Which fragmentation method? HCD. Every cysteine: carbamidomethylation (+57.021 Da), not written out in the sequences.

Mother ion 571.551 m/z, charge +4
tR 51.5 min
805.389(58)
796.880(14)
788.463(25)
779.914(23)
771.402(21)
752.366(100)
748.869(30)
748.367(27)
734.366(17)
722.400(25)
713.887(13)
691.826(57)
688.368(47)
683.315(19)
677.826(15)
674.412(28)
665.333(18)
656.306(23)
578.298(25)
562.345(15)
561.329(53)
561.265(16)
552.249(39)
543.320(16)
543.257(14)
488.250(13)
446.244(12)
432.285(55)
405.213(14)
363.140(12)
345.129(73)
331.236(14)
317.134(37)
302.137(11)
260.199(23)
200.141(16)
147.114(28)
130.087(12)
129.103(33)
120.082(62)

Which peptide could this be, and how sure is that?
KAYTNFDAERDALNIETAIK
Conf.: 0.99

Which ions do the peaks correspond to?
147.11 is y1 | 260.20 is y2 | 331.24 is y3 | 432.29 is y4 | 561.33 is y5 | 674.41 is y6 | 788.46 is y7 | 722.40 is y13++ | 779.91 is y14++ | 200.14 is b2 | 578.30 is b5 | 656.31 is b11++ | 691.83 is b12++ | 748.37 is b13++ | 805.39 is b14++ | 129.10 is y1-H2O | 130.09 is y1-NH3 | 543.32 is y5-H2O | 713.89 is y13-NH3++ | 771.40 is y14-NH3++ | 446.24 is b4-H2O | 561.27 is b5-NH3 | 683.32 is b12-NH3++ | 796.88 is b14-NH3++ | 302.14 is int(ETA) | 120.08 is imm(F) | 748.87 is b13++ isotope

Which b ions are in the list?
b2, b5, b11, b12, b13 and b14.